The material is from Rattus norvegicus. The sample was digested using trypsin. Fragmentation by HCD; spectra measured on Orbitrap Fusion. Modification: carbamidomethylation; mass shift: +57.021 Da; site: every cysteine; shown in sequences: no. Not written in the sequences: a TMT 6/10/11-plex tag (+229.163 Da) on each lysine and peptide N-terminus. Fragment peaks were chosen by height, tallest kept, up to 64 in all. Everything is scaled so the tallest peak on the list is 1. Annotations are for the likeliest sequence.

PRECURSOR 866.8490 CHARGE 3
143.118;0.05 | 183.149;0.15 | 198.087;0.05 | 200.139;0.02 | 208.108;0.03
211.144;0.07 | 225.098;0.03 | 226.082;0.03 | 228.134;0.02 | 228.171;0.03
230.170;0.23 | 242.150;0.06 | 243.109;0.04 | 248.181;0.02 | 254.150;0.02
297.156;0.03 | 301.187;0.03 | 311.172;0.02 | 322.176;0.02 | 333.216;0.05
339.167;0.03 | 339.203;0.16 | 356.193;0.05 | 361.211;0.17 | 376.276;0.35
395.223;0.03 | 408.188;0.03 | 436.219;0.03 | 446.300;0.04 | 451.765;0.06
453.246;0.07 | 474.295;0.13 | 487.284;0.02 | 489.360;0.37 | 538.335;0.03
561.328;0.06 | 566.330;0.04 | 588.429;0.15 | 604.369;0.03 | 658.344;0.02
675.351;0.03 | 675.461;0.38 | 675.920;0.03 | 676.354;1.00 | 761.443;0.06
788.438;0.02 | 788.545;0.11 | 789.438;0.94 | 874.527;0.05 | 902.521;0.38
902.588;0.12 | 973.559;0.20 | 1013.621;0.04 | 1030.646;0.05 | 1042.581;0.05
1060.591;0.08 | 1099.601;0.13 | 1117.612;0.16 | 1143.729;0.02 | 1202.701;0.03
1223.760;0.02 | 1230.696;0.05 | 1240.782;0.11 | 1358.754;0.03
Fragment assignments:
y1: 376.276
y2: 489.360
y3: 588.429
y4: 675.461
y5: 788.545
y6: 902.588
y7: 1030.646
y8: 1143.729
y9: 1240.782
b1: 361.211
b2: 474.295
b3: 561.328
b4: 676.354
b5: 789.438
b6: 902.521
b7: 973.559
b8: 1060.591
b9: 1117.612
b10: 1230.696
b11: 1358.754
y7-NH3: 1013.621
y9-NH3: 1223.760
y10-H2O^2: 675.920
b4-H2O: 658.344
b8-H2O: 1042.581
b9-H2O: 1099.601
a1: 333.216
a2: 446.300
a5: 761.443
a6: 874.527
a10: 1202.701
internal PL-CO: 183.149
internal NL-CO: 200.139
internal PL: 211.144
internal NL: 228.134
internal IQ: 242.150
internal QN: 243.109
internal IQP: 339.203
internal LQN: 356.193
internal PLQN: 453.246
internal PLQNL: 566.330
intact tag: 230.170
What it could be: {"MISDLIASGIQPLQNLSVLK": 0.99}
Formula: C111[13C]8H206N26[15N]2O33S
Monoisotopic mass: 2597.5232 Da
Intensity explained: 91%
Cleavages seen: 19 of 19
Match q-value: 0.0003
Organism: Rattus norvegicus
Residues the ladder does not order: none